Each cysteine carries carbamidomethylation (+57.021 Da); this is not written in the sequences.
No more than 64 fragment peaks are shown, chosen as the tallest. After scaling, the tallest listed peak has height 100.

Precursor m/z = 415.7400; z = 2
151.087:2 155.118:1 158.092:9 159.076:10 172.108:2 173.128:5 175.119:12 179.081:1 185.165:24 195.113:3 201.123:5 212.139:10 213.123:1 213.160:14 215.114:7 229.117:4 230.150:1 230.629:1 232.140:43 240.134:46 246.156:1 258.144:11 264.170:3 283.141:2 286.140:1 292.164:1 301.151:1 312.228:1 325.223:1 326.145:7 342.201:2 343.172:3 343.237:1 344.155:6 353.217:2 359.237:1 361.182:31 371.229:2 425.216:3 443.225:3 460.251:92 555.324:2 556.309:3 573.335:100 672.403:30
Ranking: {"GTVLVEGR": "99%"}
Modifications: none | Calculated monoisotopic mass: 829.4658 Da | Backbone bonds with an ion: 6 of 7 | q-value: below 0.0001 | Source protein: Phosphoenolpyruvate synthase (ppsA, Q02KR1) | Species: Pseudomonas aeruginosa | Order not shown by the fragments: G1-T2
Peak assignments: 175.119 y(1) | 232.140 y(2) | 361.182 y(3) | 460.251 y(4) | 230.629 y(4)^2+ | 573.335 y(5) | 672.403 y(6) | 159.076 b(2) | 258.144 b(3) | 371.229 b(4) | 158.092 y(1)-17 | 215.114 y(2)-17 | 343.172 y(3)-18 | 344.155 y(3)-17 | 443.225 y(4)-17 | 555.324 y(5)-18 | 556.309 y(5)-17 | 240.134 b(3)-18 | 353.217 b(4)-18 | 230.150 a(3) | 173.128 TV-28 internal | 185.165 VL-28 internal | 201.123 TV internal | 213.160 VL internal | 229.117 VE internal | 286.140 VEG internal | 312.228 VLV internal | 342.201 LVE internal

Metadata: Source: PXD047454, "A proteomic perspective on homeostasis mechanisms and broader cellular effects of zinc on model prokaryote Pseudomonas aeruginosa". In terms of species, the sample is from Pseudomonas aeruginosa PAO1. Conditions of this sample: material: cells; medium: M9 minimal medium; time: 16 h (mid-log phase). Enzymatic digestion was performed using trypsin. The instrument used was Q Exactive.